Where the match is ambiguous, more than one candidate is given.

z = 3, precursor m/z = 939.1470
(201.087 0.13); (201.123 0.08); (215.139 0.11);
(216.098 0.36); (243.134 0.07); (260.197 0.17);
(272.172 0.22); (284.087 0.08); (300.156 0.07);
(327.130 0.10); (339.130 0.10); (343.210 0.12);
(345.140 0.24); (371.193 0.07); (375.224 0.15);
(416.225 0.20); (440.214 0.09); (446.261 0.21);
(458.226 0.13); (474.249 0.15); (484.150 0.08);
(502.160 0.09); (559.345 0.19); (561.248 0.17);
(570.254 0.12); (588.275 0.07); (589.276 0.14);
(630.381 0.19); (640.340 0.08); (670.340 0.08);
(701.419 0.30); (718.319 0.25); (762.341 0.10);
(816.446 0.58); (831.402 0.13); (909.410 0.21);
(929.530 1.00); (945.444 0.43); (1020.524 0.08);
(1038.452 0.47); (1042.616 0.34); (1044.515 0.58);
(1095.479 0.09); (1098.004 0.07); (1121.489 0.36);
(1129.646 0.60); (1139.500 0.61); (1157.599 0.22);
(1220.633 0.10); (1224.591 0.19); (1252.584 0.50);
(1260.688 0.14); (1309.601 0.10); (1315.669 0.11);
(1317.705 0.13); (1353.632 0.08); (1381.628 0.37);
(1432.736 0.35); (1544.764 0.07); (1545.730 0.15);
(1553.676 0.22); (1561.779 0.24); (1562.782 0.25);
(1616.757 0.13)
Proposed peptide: NTELPLSIAFLADDGTIVNIEDMAPR
Assignment confidence: 99%
Also possible: none in contention
Formula: C123H199N31O42S | Monoisotopic mass: 2814.4110 Da | Cleavages seen: 15 of 25 | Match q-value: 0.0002 | Measured neutral mass: 2814.419 Da
Annotation:
(201.087 0.13) (none); (201.123 0.08) (none); (215.139 0.11) (none);
(216.098 0.36) (b2); (243.134 0.07) (none); (260.197 0.17) (none);
(272.172 0.22) (y2); (284.087 0.08) (none); (300.156 0.07) (internal-LAD);
(327.130 0.10) (b3-H2O); (339.130 0.10) (none); (343.210 0.12) (y3);
(345.140 0.24) (b3); (371.193 0.07) (none); (375.224 0.15) (none);
(416.225 0.20) (none); (440.214 0.09) (b4-H2O); (446.261 0.21) (none);
(458.226 0.13) (b4); (474.249 0.15) (y4); (484.150 0.08) (none);
(502.160 0.09) (none); (559.345 0.19) (none); (561.248 0.17) (none);
(570.254 0.12) (none); (588.275 0.07) (none); (589.276 0.14) (y5);
(630.381 0.19) (none); (640.340 0.08) (none); (670.340 0.08) (none);
(701.419 0.30) (none); (718.319 0.25) (y6); (762.341 0.10) (none);
(816.446 0.58) (none); (831.402 0.13) (y7); (909.410 0.21) (none);
(929.530 1.00) (none); (945.444 0.43) (y8); (1020.524 0.08) (none);
(1038.452 0.47) (none); (1042.616 0.34) (none); (1044.515 0.58) (y9);
(1095.479 0.09) (none); (1098.004 0.07) (none); (1121.489 0.36) (none);
(1129.646 0.60) (none); (1139.500 0.61) (none); (1157.599 0.22) (y10);
(1220.633 0.10) (none); (1224.591 0.19) (none); (1252.584 0.50) (none);
(1260.688 0.14) (none); (1309.601 0.10) (none); (1315.669 0.11) (y12);
(1317.705 0.13) (none); (1353.632 0.08) (none); (1381.628 0.37) (none);
(1432.736 0.35) (none); (1544.764 0.07) (none); (1545.730 0.15) (y14);
(1553.676 0.22) (none); (1561.779 0.24) (none); (1562.782 0.25) (none);
(1616.757 0.13) (y15)

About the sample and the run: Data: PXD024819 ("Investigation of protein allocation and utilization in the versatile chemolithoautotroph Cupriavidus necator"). The biological material was derived from Cupriavidus necator H16. The sample: strain: H16 (DSM 428); genome: GCA_000009285.2; material: whole cells; setting: chemostat steady state; medium: minimal medium, ammonium limitation (fructose carbon source); dilution rate: 0.25 per hour. Proteolysis was carried out with trypsin. Acquisition: HCD on Q Exactive HF.